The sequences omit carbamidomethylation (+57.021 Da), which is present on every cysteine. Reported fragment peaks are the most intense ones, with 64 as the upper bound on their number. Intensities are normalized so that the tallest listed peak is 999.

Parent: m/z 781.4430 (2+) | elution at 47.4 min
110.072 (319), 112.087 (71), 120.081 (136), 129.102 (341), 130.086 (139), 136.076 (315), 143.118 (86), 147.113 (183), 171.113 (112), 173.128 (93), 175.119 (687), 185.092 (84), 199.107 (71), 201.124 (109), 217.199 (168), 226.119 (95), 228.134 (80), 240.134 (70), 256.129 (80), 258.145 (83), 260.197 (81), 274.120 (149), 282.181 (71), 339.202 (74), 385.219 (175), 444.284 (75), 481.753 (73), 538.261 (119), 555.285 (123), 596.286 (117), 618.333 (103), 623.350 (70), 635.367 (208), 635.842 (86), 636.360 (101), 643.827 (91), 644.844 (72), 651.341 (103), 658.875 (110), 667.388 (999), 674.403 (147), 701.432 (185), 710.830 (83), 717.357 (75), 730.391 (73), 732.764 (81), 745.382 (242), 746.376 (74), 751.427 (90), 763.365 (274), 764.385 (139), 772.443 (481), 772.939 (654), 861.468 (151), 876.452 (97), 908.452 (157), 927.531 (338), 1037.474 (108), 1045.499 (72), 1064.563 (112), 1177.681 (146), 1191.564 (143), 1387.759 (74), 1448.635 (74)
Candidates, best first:
#1 LDRLHPEGLGLSVR, probability 90%
Mods: none; Elemental formula: C68H116N22O20; Calculated mass: 1560.8736 Da; Precursor mass error: -1.4 ppm; Stretches of unproven order: L1-D2, L4-H5, P6-E7, G8-S12
Fragment annotation: [(175.119, "y1"), (701.432, "y7"), (927.531, "y9"), (1177.681, "y11"), (667.388, "y12++"), (385.219, "b3"), (635.367, "b5"), (861.468, "b7"), (644.844, "b12++"), (1387.759, "b13"), (658.875, "y12-NH3++"), (618.333, "b5-NH3"), (635.842, "b12-H2O++"), (201.124, "a2"), (772.443, "precursor-H2O++"), (772.939, "precursor-NH3++"), (143.118, "internal GL-CO"), (171.113, "internal GL"), (228.134, "internal GLG"), (240.134, "internal GLS-H2O"), (258.145, "internal GLS"), (110.072, "Imm-H"), (112.087, "Imm-R-NH3")]

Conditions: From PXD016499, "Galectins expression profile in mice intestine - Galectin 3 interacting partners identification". This one is from Mus musculus. The sample: strain: C57BL/6; material: jejunum enterocytes. Proteolytic enzyme: trypsin. Peptides were fragmented with HCD.